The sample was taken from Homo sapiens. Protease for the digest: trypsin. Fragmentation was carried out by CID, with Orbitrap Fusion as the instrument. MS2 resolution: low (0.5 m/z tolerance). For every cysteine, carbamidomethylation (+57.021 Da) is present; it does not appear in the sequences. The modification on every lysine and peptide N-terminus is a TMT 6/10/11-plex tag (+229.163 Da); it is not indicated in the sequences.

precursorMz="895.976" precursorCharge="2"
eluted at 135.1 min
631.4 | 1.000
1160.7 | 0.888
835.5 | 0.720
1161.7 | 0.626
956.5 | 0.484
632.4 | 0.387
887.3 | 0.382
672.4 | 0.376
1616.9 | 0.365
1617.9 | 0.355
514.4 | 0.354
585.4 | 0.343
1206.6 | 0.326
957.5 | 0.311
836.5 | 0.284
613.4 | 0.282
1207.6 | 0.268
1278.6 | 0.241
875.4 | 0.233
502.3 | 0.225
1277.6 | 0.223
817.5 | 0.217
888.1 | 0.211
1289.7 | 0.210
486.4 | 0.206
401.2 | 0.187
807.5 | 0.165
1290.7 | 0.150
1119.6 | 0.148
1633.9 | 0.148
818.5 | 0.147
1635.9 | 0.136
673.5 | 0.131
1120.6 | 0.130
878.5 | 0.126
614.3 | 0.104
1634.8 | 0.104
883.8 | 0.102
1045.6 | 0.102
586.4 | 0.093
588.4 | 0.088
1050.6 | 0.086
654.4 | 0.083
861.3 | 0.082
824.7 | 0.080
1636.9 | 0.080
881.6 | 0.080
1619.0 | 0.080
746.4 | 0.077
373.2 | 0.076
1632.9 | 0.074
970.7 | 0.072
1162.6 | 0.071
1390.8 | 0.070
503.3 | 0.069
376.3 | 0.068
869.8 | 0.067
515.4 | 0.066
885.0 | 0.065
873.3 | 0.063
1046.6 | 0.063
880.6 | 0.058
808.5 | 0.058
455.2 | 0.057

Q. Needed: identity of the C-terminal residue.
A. R, that is, arginine.

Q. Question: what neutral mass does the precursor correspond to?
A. It comes to 1789.937 Da, via (m/z − 1.00728) × 2.

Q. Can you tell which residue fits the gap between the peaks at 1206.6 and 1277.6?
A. A gap of 71.0 fits alanine (A), residue mass 71.0.

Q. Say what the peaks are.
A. y4 (502.3) | y5 +E (631.4) | y6 +D (746.4) | y8 +PI (956.5) | y9 +Y (1119.6) | y10 +S (1206.6) | y11 +A (1277.6) | y12 +L (1390.8) | b2 +GN (401.2) | b3 +L (514.4) | b4 +A (585.4) | b5 +S (672.4) | b6 +Y (835.5) | b8 +PI (1045.6) | b9 +D (1160.7) | b10 +E (1289.7) | b13 +LVD (1616.9) | y5-H2O (613.4) | b5-H2O (654.4) | b6-H2O (817.5) | a2 (373.2) | a3 (486.4) | a6 (807.5) | precursor-H2O^2 (887.3) | y4 iso1 (503.3) | b3 iso1 (515.4) | b4 iso1 (586.4) | y5 iso1 (632.4) | b5 iso1 (673.5) | b6 iso1 (836.5) | y8 iso1 (957.5) | b8 iso1 (1046.6) | y9 iso1 (1120.6) | b9 iso1 (1161.7) | y10 iso1 (1207.6) | b10 iso1 (1290.7) | b13 iso1 (1617.9)

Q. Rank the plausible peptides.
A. GNLASYPIDELVDR - 99%